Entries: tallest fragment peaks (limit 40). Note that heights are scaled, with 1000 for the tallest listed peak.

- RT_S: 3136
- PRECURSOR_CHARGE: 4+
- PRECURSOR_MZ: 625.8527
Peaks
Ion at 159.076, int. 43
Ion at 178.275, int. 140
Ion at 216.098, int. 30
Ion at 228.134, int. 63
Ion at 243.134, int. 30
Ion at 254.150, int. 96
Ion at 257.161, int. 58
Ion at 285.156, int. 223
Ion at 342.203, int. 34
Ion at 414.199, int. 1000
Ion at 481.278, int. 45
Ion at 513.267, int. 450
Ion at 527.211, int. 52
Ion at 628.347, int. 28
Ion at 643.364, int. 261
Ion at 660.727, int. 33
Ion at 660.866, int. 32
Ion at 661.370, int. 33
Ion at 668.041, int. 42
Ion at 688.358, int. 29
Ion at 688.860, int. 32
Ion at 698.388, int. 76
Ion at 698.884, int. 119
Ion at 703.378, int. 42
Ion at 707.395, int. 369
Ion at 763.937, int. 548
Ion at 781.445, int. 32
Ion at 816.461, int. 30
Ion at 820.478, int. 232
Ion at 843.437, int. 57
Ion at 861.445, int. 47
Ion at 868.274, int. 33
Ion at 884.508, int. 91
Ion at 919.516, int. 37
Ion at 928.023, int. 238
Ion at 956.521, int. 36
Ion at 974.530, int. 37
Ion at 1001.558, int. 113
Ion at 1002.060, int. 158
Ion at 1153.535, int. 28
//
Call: GTLGGLFSQILQGEDIVRERAIK
Reliability: good, 90%
Monoisotopic mass: 2499.3809 Da; Error: +0.3 ppm; Matched intensity: 55%
Marked peaks:
| m/z | ion |
|---|---|
| 763.937 | y13(2+) |
| 707.395 | y12(2+) |
| 643.364 | y11(2+) |
| 928.023 | y16(2+) |
| 820.478 | y14(2+) |
| 1002.060 | y17(2+) 13C |
| 698.884 | y12-NH3(2+) |
| 1001.558 | y17(2+) |
| 254.150 | b3-H2O |
| 884.508 | y15(2+) |
| 698.388 | y12-H2O(2+) |
| 228.134 | int. LGG |
| 843.437 | b9-H2O |
| 861.445 | b9 |
| 481.278 | b6-H2O |
| 159.076 | b2 |
| 668.041 | y17(3+) |
| 974.530 | b10 |
| 919.516 | y16-NH3(2+) |
| 956.521 | b10-H2O |
| 781.445 | y21(3+) |
| 216.098 | int. SQ |
| 628.347 | b7-H2O |

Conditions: Species in the dataset: Homo sapiens and Mus musculus. Sample conditions: genotype: JMJD5 wild type. For digestion, trypsin was used. Acquisition details: instrument Orbitrap Fusion Lumos, fragmentation HCD.